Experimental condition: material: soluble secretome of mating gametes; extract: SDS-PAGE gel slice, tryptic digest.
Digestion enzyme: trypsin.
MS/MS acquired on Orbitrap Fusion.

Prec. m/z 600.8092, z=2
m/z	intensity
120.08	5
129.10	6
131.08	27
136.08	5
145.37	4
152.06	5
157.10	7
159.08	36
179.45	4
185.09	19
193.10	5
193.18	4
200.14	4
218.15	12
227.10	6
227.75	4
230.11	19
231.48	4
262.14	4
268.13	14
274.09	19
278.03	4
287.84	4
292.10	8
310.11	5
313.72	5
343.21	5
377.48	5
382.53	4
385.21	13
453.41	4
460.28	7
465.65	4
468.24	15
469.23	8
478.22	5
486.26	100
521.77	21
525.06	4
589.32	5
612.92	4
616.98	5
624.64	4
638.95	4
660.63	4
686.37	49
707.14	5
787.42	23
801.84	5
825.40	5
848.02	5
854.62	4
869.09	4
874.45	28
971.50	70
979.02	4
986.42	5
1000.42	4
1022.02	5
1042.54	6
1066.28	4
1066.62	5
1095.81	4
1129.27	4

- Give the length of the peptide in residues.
  12 residues.

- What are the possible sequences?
  SAAPSTPELEAK
Match probability: 99%
Next best: none

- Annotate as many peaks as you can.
  - y2, 218.15
- y4, 460.28
- y5, 589.32
- y6, 686.37
- y7, 787.42
- y8, 874.45
- y9, 971.50
- y9²⁺, 486.26
- y10, 1042.54
- y10²⁺, 521.77
- b2, 159.08
- b3, 230.11
- y1-H2O, 129.10
- y2-H2O, 200.14
- y7-H2O²⁺, 385.21
- a2, 131.08
- PS-CO internal, 157.10
- PS internal, 185.09
- PE internal, 227.10
- PELE internal, 469.23